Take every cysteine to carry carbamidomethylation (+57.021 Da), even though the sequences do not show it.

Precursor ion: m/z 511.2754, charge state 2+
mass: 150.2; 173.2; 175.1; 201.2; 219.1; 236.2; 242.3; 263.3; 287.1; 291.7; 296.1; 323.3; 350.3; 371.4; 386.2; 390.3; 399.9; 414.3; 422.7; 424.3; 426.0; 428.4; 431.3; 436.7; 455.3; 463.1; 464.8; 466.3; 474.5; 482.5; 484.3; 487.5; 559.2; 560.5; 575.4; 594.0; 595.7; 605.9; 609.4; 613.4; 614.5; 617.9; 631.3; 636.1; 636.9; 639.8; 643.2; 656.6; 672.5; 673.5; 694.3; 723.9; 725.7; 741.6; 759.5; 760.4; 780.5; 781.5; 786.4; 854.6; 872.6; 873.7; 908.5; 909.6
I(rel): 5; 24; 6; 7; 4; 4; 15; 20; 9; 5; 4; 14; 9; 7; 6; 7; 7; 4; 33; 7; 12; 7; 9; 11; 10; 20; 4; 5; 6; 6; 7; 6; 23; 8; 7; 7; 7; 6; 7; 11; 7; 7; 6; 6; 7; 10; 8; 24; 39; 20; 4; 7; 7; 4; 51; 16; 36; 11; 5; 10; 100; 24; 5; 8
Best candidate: LKEGMLSIM (prob. 99%)
Formula: C44H80N10O13S2; Mass error: +1.4 ppm; Intensity explained: 47%; Backbone bonds with an ion: 7 of 8; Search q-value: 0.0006; Neutral mass: 1020.536 Da; Cleavage: one end was not made by the enzyme; Residues whose order the peaks leave open: M5-L6
Peak assignments:
* 150.2 = y1
* 263.3 = y2
* 350.3 = y3
* 780.5 = y7
* 908.5 = y8
* 242.3 = b2
* 371.4 = b3
* 428.4 = b4
* 672.5 = b6
* 759.5 = b7
* 872.6 = b8
* 741.6 = b7-H2O
* 854.6 = b8-H2O
* 673.5 = b6 isotope
* 760.4 = b7 isotope
* 781.5 = y7 isotope
* 873.7 = b8 isotope

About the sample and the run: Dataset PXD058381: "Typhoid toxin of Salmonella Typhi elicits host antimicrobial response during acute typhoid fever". The sample was taken from Homo sapiens. Conditions of this sample: material: blood plasma, immunodepleted of 14 abundant proteins. Protein digestion was performed with trypsin. The instrument was LTQ Orbitrap Elite, and the fragmentation method was CID. Expect fragment mass errors of up to 0.5 m/z.